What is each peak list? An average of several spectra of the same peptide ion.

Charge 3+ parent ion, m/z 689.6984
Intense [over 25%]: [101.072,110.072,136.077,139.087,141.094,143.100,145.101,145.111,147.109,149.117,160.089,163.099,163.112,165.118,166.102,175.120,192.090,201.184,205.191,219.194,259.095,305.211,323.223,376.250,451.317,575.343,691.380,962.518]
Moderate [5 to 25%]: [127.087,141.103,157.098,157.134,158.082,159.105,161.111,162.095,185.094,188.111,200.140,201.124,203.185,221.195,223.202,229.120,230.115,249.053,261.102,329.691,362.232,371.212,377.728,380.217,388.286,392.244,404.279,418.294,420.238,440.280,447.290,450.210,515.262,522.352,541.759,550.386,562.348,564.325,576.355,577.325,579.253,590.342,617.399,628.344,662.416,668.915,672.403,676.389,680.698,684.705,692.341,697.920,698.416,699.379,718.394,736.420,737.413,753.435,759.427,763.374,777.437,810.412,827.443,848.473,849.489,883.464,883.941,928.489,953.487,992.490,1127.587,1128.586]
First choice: (itraq8)-AAGATTANITQAIEQM(ox)R
Assignment confidence: very likely
Mods: an iTRAQ 8-plex tag on the N-terminus and oxidation on M16 | Chemical formula: C78[13C]7H147N26[15N]O30S | Calculated monoisotopic mass: 2066.0733 Da | Explained intensity: 22% | Backbone bonds with an ion: 13 of 16 | Protein: Chaperone protein ClpB (clpB, P63284) | Taxon: Escherichia coli | Residues the ladder does not order: G3-A4, T10-Q11, Q15-M16
Peak identities: 101.072 = immonium Q, 175.120 = y(1), 305.211 = tag ion, 376.250 = b(1), 447.290 = b(2), 450.210 = y(3), 515.262 = y(4)-CH4SO, 575.343 = b(4), 576.355 = b(4) isotope, 579.253 = y(4), 628.344 = y(5)-CH4SO, 676.389 = b(5), 692.341 = y(5), 699.379 = y(6)-CH4SO, 759.427 = b(6)-H2O, 763.374 = y(6), 777.437 = b(6), 827.443 = y(7)-CH4SO, 848.473 = b(7), 849.489 = b(7) isotope, 928.489 = y(8)-CH4SO, 962.518 = b(8), 992.490 = y(8)

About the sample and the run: Source organism: Escherichia coli. Fragmentation by HCD.